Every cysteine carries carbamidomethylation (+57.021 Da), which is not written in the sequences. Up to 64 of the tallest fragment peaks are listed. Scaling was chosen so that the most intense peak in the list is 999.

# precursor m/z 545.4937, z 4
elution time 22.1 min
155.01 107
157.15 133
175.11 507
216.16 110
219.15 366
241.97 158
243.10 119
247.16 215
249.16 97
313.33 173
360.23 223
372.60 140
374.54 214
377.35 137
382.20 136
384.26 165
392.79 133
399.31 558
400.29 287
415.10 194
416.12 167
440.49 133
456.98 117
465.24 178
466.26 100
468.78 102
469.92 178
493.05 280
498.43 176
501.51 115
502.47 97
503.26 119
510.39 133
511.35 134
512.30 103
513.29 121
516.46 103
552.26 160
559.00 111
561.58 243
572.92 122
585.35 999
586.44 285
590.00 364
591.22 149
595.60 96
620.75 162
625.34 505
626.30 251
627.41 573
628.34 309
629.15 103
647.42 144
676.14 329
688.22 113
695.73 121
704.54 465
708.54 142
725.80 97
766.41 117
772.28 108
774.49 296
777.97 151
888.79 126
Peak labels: y1 (175.11) | y3 (399.31) | y4 (498.43) | y5 (585.35) | y11++ (590.00) | y12++ (647.42) | y13++ (676.14) | y14++ (704.54) | y15++ (777.97) | b4 (511.35) | b5 (625.34) | y10++ or b16+++ (561.58) | y5 isotope (586.44) | b5 isotope (626.30)
Top hit: MVLENFGGDGHARGDSVSHR with a potassium ion in place of a proton (+37.956 Da) (unlocalised) (very likely, 90%)

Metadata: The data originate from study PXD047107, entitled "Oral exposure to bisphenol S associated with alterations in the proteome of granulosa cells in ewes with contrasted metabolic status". Derived from Ovis aries. Sample details: strain: Ile-de-France; material: granulosa cells from preovulatory follicles; fraction: gel band 3. Digestion: trypsin. MS used: LTQ Orbitrap Velos. Fragments were measured at unit resolution, so match them within 0.5 m/z.